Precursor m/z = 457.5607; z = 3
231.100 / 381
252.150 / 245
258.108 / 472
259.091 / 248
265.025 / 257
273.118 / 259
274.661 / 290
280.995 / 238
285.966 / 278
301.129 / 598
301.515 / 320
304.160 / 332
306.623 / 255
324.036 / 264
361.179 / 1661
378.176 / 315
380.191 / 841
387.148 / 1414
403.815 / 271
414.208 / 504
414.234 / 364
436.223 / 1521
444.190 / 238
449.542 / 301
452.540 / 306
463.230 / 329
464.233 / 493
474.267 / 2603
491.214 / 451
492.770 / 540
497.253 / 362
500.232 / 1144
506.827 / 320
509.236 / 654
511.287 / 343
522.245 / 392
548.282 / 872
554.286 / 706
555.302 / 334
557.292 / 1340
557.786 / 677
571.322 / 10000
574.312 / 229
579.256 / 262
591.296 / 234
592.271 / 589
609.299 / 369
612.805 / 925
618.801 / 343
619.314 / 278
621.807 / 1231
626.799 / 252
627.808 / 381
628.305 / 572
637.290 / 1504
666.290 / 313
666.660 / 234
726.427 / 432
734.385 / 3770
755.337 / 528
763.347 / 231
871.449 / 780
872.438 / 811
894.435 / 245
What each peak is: 258.108: b2, 259.091: internal EE, 301.129: internal HY, 304.160: y2, 361.179: y3, 380.191: internal ELH, 387.148: b3, 436.223: y7^2, 474.267: y4, 492.770: y8^2, 500.232: b4, 509.236: internal EELH, 548.282: y9-H2O^2, 554.286: y5-NH3, 557.292: y9^2, 571.322: y5, 609.299: a5, 612.805: y10-H2O^2, 621.807: y10^2, 637.290: b5, 734.385: y6, 871.449: y7
Best match: (+57.02)-AEELHYPLGER
Estimated confidence: 0.90
Could also be: none found
Modified residues: carbamidomethylation on the N-terminus; Mass error: -1.7 ppm; Species: Homo sapiens

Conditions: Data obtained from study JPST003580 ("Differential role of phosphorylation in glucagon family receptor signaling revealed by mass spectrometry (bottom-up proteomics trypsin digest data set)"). The sample was sourced from Homo sapiens. Sample conditions: strain: FreeStyle 293-F; material: cells; treatment: vehicle (DMSO); time: 10 min. Enzyme used for proteolysis: trypsin.